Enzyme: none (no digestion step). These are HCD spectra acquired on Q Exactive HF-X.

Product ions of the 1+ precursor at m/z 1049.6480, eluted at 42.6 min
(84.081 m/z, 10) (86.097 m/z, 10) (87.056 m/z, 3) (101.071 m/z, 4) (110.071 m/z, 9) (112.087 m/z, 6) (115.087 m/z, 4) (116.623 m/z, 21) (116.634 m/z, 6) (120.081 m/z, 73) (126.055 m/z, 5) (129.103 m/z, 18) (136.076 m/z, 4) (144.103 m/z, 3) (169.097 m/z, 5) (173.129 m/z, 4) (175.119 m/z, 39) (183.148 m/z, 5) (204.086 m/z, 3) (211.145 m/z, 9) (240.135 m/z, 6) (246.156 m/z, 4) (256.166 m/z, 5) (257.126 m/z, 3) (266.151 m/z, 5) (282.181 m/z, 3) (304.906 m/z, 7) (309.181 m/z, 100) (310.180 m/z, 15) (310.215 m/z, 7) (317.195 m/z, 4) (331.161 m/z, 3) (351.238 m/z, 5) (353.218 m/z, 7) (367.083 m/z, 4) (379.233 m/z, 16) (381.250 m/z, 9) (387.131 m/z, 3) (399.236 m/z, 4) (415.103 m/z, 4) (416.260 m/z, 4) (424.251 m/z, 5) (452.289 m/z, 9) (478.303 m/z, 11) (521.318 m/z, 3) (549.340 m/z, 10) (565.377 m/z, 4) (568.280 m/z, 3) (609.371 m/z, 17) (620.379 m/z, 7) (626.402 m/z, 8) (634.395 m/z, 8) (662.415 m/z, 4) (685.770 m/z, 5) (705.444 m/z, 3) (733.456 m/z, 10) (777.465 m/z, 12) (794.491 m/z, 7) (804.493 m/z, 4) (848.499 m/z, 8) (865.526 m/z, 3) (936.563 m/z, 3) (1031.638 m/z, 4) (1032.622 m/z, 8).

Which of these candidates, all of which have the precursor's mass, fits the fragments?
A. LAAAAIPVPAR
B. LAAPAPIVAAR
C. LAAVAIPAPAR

Select B (LAAPAPIVAAR).

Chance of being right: 99%
Fragment matches:
86.097 → Imm-L/I
112.087 → Imm-R-NH3
175.119 → y(1)
240.135 → AAP internal
246.156 → y(2)
256.166 → b(3)
266.151 → PAP internal
282.181 → API internal
310.215 → PIV internal
317.195 → y(3)
353.218 → b(4)
379.233 → PAPI internal
381.250 → APIV internal
416.260 → y(4)
424.251 → b(5)
452.289 → PIVAA internal
478.303 → PAPIV internal
521.318 → b(6)
549.340 → PAPIVA internal
609.371 → y(6)-NH3
626.402 → y(6)
634.395 → b(7)
733.456 → b(8)
777.465 → y(8)-NH3
794.491 → y(8)
804.493 → b(9)
848.499 → y(9)-NH3
865.526 → y(9)
936.563 → y(10)
1031.638 → p-H2O
1032.622 → p-NH3